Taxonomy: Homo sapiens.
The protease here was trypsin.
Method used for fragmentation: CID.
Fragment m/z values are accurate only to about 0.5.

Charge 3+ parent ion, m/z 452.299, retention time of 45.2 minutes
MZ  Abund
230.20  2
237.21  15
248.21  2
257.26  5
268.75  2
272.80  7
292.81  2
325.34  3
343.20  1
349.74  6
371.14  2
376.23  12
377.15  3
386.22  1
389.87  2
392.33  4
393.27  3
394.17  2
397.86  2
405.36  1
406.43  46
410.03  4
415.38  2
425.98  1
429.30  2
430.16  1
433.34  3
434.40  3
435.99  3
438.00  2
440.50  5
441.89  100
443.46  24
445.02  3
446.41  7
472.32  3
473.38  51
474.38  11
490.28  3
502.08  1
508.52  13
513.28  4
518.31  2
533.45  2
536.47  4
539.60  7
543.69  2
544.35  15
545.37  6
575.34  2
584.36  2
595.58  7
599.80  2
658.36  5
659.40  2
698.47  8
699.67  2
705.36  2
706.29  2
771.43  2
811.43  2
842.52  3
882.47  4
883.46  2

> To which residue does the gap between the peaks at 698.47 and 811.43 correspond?
The spacing comes out at 112.96. That corresponds to leucine or isoleucine (L/I), residue mass 113.08.

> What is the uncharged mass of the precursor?
1353.875 Da, obtained as 3 × (m/z − 1.00728).

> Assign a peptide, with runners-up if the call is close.
1. [TMT6plex]-LLNQIAPK[TMT6plex] - 98%

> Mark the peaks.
{"y2++": 237.21, "b4++": 349.74, "y1": 376.23, "y1 13C": 377.15, "b5++": 406.43, "b6++": 441.89, "y2": 473.38, "y2 13C": 474.38, "b7++": 490.28, "y3": 544.35, "y3 13C": 545.37, "b4": 698.47, "b5": 811.43}

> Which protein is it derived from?
Plastin-1 (PLS1, Q14651), residues 304 to 311 (other genes whose proteins hold it: 1).

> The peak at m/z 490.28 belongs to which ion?
The peak at m/z 490.28 is the ion b7++, which here means the first 7 residues (LLNQIAP), charge 2+.

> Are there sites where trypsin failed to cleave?
It has none.